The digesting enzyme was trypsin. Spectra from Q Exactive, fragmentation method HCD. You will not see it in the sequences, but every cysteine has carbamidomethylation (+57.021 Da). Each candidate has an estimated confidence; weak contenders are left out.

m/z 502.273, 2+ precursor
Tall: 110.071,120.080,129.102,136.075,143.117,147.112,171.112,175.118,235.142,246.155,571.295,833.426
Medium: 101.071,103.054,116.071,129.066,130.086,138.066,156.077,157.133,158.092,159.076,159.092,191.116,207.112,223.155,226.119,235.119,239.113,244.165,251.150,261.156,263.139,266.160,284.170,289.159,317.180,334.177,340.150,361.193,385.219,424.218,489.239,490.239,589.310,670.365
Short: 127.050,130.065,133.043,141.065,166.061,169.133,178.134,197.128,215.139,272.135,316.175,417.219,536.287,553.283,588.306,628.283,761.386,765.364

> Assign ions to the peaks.
immonium H 110.071; y1-H2O+ 129.102; y1-NH3+ 130.086; immonium Y 136.075; a2+ 143.117; y1+ 147.112; immonium W 159.092; b2+ 171.112; internal VY-CO 235.142; internal TH 239.113; internal VY 263.139; y2-H2O+ 266.160; y2+ 284.170; b3+ 334.177; y3+ 385.219; y6++ 417.219; y4-H2O+ 553.283; y4+ 571.295; y5+ 670.365; y6+ 833.426

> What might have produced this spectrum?
AVYVWTHK
Confidence: 0.99

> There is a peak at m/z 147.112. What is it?
At m/z 147.112: y1+, corresponding to the last residue (K), charge 1+.

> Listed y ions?
y1, y2, y3, y4, y5 and y6.

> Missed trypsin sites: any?
The peptide contains none.